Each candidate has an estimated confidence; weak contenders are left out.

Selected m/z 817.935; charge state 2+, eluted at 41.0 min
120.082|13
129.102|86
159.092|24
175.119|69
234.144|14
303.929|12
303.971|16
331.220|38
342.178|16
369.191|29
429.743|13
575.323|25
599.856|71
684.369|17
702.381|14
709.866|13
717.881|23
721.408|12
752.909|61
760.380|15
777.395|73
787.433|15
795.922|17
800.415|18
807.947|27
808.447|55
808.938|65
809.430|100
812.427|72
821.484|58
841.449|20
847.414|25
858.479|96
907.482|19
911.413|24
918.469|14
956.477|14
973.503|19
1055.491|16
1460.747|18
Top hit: VTWFKDGVEIERR, near certain
Modifications: none
Explained intensity: 48%
Protein match: Titin (Ttn, A2ASS6)
Taxon: Mus musculus
Measured neutral mass: 1633.855 Da
Order not shown by the fragments: V1-T2, W3-K5, G7-V8, E9-E11
Labelled peaks:
- parent-NH3++, 809.430
- y7+, 858.479
- b6+, 777.395
- y1+, 175.119
- parent-H2O++, 808.938
- y2+, 331.220
- b3-H2O+, 369.191
- immonium W, 159.092
- y11++, 717.881
- y7-NH3+, 841.449
- y8+, 973.503
- b12+, 1460.747
- y5-H2O+, 684.369
- y8-NH3+, 956.477
- y5+, 702.381
- immonium F, 120.082
- y7++, 429.743

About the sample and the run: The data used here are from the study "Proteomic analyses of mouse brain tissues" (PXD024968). Derived from Mus musculus. Protein digestion was performed with trypsin. MS/MS on Q Exactive HF, fragmentation by HCD.